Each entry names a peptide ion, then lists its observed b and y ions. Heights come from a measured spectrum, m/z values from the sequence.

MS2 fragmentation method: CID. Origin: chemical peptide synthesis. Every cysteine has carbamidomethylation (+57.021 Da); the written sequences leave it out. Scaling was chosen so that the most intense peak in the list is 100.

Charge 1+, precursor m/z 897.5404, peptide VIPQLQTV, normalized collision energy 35
438.27 2 [b4];
460.28 1 [y4];
551.36 6 [b5];
679.41 10 [b6];
685.39 100 [y6];
780.46 13 [b7]

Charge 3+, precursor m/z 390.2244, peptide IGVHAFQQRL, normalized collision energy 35
171.11 1 [b2];
346.20 2 [y5(2+)];
377.21 2 [b7(2+)];
381.72 2 [y6(2+)];
407.24 1 [b4];
416.26 6 [y3];
450.25 3 [y7(2+)];
499.78 13 [y8(2+)];
519.29 10 [b9(2+)];
528.29 100 [y9(2+)];
544.32 4 [y4];
691.39 1 [y5];
762.43 1 [y6]

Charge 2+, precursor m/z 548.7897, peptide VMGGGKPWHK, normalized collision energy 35
231.12 12 [b2];
284.17 5 [y2];
288.14 3 [b3];
314.17 2 [b7(2+)];
345.16 2 [b4];
348.20 1 [y5(2+)];
376.71 1 [y6(2+)];
402.18 5 [b5];
405.22 6 [y7(2+)];
433.74 100 [y8(2+)];
470.25 4 [y3];
475.74 19 [b9(2+)];
499.26 59 [y9(2+)];
530.28 67 [b6];
567.30 44 [y4];
695.40 5 [y5];
752.42 7 [y6];
809.44 8 [y7];
813.41 10 [b8];
866.46 89 [y8];
950.47 41 [b9];
997.50 3 [y9]

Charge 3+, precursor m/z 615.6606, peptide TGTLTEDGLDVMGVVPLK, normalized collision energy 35
228.66 3 [y4(2+)];
260.20 4 [y2];
357.25 100 [y3];
372.23 21 [y7(2+)];
373.21 9 [b4];
421.76 10 [y8(2+)];
456.32 42 [y4];
479.28 7 [y9(2+)];
535.82 5 [y10(2+)];
555.39 26 [y5];
564.33 1 [y11(2+)];
603.30 30 [b6];
686.36 44 [y13(2+)];
718.33 5 [b7];
736.89 8 [y14(2+)];
743.45 53 [y7];
793.43 2 [y15(2+)];
842.52 4 [y8];
843.95 4 [y16(2+)];
872.46 2 [y17(2+)];
888.43 3 [b9];
957.54 2 [y9];
1003.46 4 [b10];
1102.53 13 [b11]

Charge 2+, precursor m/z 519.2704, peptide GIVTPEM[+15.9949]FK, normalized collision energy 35
171.11 9 [b2];
270.18 25 [b3];
334.16 10 [y5(2+)];
371.23 38 [b4];
384.68 4 [y6(2+)];
434.22 66 [y7(2+)];
490.76 1 [y8(2+)];
667.31 83 [y5];
744.36 1 [b7];
768.36 100 [y6];
867.43 33 [y7];
891.43 2 [b8]

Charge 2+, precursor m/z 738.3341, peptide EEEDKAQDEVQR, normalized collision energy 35
303.18 6 [y2];
402.25 15 [y3];
487.26 32 [y8(2+)];
503.16 3 [b4];
531.29 71 [y4];
544.77 24 [y9(2+)];
609.29 24 [y10(2+)];
631.26 3 [b5];
646.32 29 [y5];
673.81 18 [y11(2+)];
702.29 9 [b6];
774.37 47 [y6];
830.35 6 [b7];
845.41 100 [y7];
945.38 32 [b8];
973.51 21 [y8];
1074.42 3 [b9];
1088.53 12 [y9];
1301.55 3 [b11]

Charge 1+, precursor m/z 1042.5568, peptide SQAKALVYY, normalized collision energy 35
415.23 4 [b4];
486.27 8 [b5];
599.35 25 [b6];
628.33 2 [y5];
698.42 100 [b7];
756.43 7 [y6];
827.47 6 [y7];
861.48 89 [b8]

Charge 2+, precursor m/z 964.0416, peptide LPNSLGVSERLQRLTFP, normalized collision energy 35
325.19 2 [b3];
412.22 5 [b4];
515.81 5 [y8(2+)];
582.32 5 [b6];
623.85 8 [y10(2+)];
633.37 12 [y5];
681.39 2 [b7];
701.89 5 [y12(2+)];
725.91 22 [b13(2+)];
758.44 25 [y13(2+)];
761.43 10 [y6];
768.43 10 [b8];
782.45 2 [b14(2+)];
801.95 40 [y14(2+)];
832.98 25 [b15(2+)];
858.97 27 [y15(2+)];
874.51 15 [y7];
897.47 40 [b9];
906.51 100 [b16(2+)];
907.50 22 [y16(2+)];
1030.62 40 [y8];
1053.57 15 [b10];
1166.65 5 [b11];
1246.69 2 [y10];
1294.71 12 [b12];
1402.78 2 [y12]

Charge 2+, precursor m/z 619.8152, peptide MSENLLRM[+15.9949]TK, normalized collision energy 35
446.26 60 [y7(2+)];
510.78 40 [y8(2+)];
551.30 60 [y4];
554.29 100 [y9(2+)];
575.25 40 [b5];
664.38 60 [y5];
777.47 20 [y6];
844.43 40 [b7];
891.51 40 [y7];
1092.52 40 [b9]

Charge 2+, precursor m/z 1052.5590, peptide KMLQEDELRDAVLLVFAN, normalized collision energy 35
351.17 2 [y3];
450.23 3 [y4];
563.32 2 [y5];
615.86 1 [y11(2+)];
630.33 3 [b5];
676.40 4 [y6];
714.86 5 [b12(2+)];
745.35 8 [b6];
771.40 24 [b13(2+)];
775.47 1 [y7];
827.95 73 [b14(2+)];
846.51 1 [y8];
866.45 2 [y15(2+)];
874.40 5 [b7];
877.48 100 [b15(2+)];
922.99 4 [y16(2+)];
951.01 56 [b16(2+)];
961.54 5 [y9];
986.53 92 [b17(2+)];
987.48 16 [b8];
988.51 6 [y17(2+)];
1117.64 3 [y10];
1143.58 4 [b9];
1230.72 2 [y11];
1258.61 9 [b10];
1329.65 4 [b11];
1359.76 6 [y12];
1428.72 19 [b12];
1474.79 2 [y13];
1541.80 16 [b13];
1654.88 10 [b14];
1753.95 7 [b15];
1844.98 1 [y16]

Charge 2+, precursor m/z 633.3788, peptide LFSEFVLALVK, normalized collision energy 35
246.18 4 [y2];
261.16 21 [b2];
348.19 4 [b3];
359.27 9 [y3];
430.30 22 [y4];
459.79 7 [y8(2+)];
477.23 5 [b4];
503.30 3 [y9(2+)];
543.39 15 [y5];
576.84 2 [y10(2+)];
624.30 100 [b5];
642.45 15 [y6];
723.37 6 [b6];
789.52 24 [y7];
836.46 11 [b7];
907.49 7 [b8];
918.57 9 [y8];
1005.60 86 [y9];
1020.58 6 [b9];
1119.64 8 [b10];
1152.67 3 [y10]